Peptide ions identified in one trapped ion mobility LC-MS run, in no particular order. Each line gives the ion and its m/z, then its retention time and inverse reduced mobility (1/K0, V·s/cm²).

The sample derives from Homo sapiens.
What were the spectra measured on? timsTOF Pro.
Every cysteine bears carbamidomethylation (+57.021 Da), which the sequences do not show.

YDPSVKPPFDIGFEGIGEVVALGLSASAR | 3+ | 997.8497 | 108.4 min | 1.054
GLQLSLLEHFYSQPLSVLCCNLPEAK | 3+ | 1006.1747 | 103.3 min | 1.079
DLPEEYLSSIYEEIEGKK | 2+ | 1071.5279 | 96.9 min | 1.259
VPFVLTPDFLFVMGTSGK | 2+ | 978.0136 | 107.9 min | 1.190
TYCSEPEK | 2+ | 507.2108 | 12.9 min | 0.840
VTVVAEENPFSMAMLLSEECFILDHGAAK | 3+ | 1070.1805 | 106.2 min | 1.214
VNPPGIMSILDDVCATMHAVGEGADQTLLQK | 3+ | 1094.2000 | 109.9 min | 1.105
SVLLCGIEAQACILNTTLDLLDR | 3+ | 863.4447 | 110.1 min | 1.006
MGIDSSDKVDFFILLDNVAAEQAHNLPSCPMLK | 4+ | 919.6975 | 103.2 min | 1.110
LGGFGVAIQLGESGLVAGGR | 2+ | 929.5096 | 85.0 min | 1.162
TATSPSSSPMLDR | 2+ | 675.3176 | 31.6 min | 0.944
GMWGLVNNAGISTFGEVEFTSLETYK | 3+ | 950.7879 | 103.2 min | 1.129
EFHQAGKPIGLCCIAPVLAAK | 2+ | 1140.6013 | 61.3 min | 1.339
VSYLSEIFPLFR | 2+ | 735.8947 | 104.2 min | 1.012
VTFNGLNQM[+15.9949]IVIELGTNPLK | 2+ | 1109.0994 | 91.6 min | 1.267
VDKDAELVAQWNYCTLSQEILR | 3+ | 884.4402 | 88.5 min | 1.002
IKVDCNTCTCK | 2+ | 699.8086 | 18.2 min | 0.979
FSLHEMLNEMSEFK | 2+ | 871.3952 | 86.9 min | 1.113
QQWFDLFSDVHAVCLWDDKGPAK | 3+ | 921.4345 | 94.0 min | 1.123
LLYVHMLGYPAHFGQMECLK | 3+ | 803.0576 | 72.7 min | 1.014
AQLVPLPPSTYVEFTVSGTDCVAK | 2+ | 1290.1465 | 89.4 min | 1.351
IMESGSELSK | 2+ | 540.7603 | 26.6 min | 0.874
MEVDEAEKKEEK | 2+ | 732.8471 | 16.1 min | 0.993
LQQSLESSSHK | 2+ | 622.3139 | 12.5 min | 0.929
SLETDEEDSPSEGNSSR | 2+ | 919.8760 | 26.3 min | 1.077